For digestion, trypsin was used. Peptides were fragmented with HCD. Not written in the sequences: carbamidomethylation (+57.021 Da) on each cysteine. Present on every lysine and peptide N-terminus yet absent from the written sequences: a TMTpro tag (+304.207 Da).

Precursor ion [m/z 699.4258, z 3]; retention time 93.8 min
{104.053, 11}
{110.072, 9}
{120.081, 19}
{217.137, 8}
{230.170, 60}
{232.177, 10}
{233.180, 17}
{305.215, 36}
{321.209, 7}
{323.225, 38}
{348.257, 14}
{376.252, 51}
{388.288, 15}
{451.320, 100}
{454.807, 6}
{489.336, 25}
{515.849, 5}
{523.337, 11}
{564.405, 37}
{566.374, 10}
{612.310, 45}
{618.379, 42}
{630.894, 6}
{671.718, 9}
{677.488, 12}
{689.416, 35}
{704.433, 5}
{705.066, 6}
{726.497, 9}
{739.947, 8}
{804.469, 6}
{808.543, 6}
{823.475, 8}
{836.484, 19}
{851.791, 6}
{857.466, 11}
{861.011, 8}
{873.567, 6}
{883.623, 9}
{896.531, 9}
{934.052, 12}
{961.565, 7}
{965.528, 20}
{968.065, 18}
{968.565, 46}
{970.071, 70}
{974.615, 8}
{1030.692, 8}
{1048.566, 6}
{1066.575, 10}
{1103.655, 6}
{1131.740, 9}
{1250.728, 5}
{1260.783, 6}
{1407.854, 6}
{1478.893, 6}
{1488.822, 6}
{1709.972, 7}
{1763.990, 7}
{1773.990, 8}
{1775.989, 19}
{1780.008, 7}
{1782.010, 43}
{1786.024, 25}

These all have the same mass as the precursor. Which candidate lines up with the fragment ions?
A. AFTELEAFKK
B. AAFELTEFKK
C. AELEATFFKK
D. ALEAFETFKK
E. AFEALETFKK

ALEAFETFKK, listed as D. Ion matches (b and y): 8 for A, 11 for B, 11 for C, 22 for D and 14 for E.

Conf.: very strong, 99%
Marked peaks: y1 +K = 451.320, y2 +K = 883.623, y3 +F = 1030.692, y3++ = 515.849, y4 +T = 1131.740, y4++ = 566.374, y5 +E = 1260.783, y5++ = 630.894, y6 +F = 1407.854, y6++ = 704.433, y7 +A = 1478.893, y7++ = 739.947, y8++ +E = 804.469, y9++ +L = 861.011, b1 +A = 376.252, b2 +L = 489.336, b3 +E = 618.379, b4 +A = 689.416, b5 +F = 836.484, b6 +E = 965.528, b7 +T = 1066.575, b9++ +FK = 823.475, b7-H2O = 1048.566, a1 = 348.257, F immonium = 120.081, cleaved tag = 305.215